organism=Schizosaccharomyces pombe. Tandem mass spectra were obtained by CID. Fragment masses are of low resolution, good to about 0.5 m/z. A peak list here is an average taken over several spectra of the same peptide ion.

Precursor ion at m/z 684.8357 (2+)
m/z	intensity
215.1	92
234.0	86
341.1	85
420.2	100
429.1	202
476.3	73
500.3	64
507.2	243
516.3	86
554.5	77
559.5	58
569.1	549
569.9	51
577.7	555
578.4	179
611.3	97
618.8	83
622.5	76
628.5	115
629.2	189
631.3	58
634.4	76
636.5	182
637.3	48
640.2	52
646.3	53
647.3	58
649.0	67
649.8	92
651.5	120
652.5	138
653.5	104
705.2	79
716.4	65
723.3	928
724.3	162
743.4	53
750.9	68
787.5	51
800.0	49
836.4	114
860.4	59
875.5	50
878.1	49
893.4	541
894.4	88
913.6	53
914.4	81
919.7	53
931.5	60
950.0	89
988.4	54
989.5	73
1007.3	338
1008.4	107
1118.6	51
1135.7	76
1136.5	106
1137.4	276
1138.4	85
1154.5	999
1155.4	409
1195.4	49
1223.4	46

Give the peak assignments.
- b2, 215.1
- y2, 234.0
- y4, 420.2
- b4, 476.3
- y5, 507.2
- b5-NH3, 516.3
- y11++, 577.7
- y12++, 634.4
- b6, 646.3
- y7-H2O, 705.2
- b7-NH3, 716.4
- y7, 723.3
- y7 isotope, 724.3
- y8, 836.4
- y9-H2O, 875.5
- y9, 893.4
- y9 isotope, 894.4
- b9-H2O, 931.5
- b10-H2O, 988.4
- y10, 1007.3
- y10 isotope, 1008.4
- b11-NH3, 1118.6
- y11-H2O, 1136.5
- y11-NH3, 1137.4
- y11-NH3 isotope, 1138.4
- y11, 1154.5
- y11 isotope, 1155.4

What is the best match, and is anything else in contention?
1) TIFNGLSESGESK (confidence 99%)

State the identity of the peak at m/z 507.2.
m/z 507.2 = y5; the last 5 residues (SGESK), charge 1+.

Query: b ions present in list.
b2, b4 and b6.

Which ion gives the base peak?
m/z: 1154.5 | Ion: y11 | Description: the last 11 residues (FNGLSESGESK), charge 1+

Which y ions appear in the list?
y2, y4, y5, y7, y8, y9, y10, y11 and y12.